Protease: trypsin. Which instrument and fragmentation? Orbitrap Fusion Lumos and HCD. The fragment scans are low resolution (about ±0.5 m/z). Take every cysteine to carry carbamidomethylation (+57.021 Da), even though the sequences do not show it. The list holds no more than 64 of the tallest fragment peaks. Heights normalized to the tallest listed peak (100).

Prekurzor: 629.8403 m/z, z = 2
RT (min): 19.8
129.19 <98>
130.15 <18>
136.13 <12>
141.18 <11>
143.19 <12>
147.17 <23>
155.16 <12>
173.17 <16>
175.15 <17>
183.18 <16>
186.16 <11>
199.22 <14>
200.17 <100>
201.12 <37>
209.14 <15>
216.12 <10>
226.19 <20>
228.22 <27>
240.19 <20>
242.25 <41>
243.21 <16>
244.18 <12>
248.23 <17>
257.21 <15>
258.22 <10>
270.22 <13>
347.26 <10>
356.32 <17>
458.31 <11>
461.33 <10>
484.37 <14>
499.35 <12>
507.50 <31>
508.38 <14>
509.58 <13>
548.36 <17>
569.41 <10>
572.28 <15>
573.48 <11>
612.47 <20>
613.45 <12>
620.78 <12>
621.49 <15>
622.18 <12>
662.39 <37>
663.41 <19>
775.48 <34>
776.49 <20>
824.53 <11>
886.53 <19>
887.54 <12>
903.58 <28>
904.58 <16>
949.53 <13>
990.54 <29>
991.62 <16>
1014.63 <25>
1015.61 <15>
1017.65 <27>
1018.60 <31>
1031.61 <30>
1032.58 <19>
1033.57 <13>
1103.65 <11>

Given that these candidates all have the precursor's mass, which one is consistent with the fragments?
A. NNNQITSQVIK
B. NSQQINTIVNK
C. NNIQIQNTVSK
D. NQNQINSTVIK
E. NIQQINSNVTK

The peptide is NIQQINSNVTK (E). Tally of matched b and y ions: 2 for A, 2 for B, 2 for C, 3 for D and 12 for E.

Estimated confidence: 99%
Fragment assignments:
129.19 y1-H2O
147.17 y1
200.17 a2
228.22 b2
248.23 y2
347.26 y3
356.32 b3
461.33 y4
484.37 b4
507.50 y9-H2O++
548.36 y5
569.41 a5
620.78 precursor-H2O++
662.39 y6
663.41 y6 isotope
775.48 y7
776.49 y7 isotope
886.53 y8-NH3
887.54 y8-NH3 isotope
903.58 y8
904.58 y8 isotope
1014.63 y9-NH3
1015.61 y9-NH3 isotope
1031.61 y9
1032.58 y9 isotope